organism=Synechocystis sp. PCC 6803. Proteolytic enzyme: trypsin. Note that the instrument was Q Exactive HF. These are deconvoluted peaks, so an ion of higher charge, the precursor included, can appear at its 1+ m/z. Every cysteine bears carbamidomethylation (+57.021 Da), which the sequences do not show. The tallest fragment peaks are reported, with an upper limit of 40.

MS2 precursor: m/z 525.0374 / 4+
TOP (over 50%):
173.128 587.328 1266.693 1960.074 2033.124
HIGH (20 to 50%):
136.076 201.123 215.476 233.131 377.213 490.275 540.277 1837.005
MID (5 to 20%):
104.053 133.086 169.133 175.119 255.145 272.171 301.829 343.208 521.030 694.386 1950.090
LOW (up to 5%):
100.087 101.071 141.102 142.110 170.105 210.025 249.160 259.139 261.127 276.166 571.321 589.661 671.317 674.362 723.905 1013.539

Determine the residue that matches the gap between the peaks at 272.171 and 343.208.
Between the peaks lies a gap of 71.037, matching alanine (A), for which the residue mass is 71.037.

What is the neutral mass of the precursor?
Computed: 2096.120 Da. Method: (m/z − 1.00728) × 4.

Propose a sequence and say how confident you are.
M[Oxidation]LATIREPRPELSPFAPR (prob. 99%)

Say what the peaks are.
104.053 = immonium M, 175.119 = y1, 233.131 = a2, 255.145 = y2-NH3, 261.127 = b2, 272.171 = y2, 343.208 = y3, 490.275 = y4, 587.328 = y5, 674.362 = y6, 1013.539 = y9, 1266.693 = y11, 1837.005 = y16, 1950.090 = y17